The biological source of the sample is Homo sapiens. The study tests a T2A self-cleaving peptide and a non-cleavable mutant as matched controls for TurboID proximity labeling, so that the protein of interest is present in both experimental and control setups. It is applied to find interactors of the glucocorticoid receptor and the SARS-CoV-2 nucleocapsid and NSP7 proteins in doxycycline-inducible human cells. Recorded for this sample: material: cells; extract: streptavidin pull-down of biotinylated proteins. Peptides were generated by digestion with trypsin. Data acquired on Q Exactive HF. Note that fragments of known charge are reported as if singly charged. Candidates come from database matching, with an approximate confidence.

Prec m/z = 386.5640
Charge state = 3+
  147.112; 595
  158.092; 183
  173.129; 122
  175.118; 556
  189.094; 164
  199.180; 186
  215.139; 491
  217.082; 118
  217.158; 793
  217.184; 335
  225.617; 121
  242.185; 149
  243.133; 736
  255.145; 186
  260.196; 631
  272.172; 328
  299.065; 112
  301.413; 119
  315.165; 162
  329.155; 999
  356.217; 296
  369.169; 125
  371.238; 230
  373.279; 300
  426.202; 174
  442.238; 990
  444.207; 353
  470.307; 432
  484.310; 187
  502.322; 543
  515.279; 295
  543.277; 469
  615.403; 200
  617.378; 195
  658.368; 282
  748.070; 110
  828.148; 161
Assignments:
ion	m/z
y2	260.20
y1	147.11
y4	502.32
b5	543.28
b4	444.21
y3	373.28
internal-LEI	356.22
a5	515.28
y5	615.40
y4-18	484.31
b3	315.17
y2-18	242.19
Assignment: KADEVLEILK [99%]
Modifications: none
Theoretical neutral mass: 1156.6703 Da
Matched intensity: 34%
Backbone bonds with an ion: 7 of 9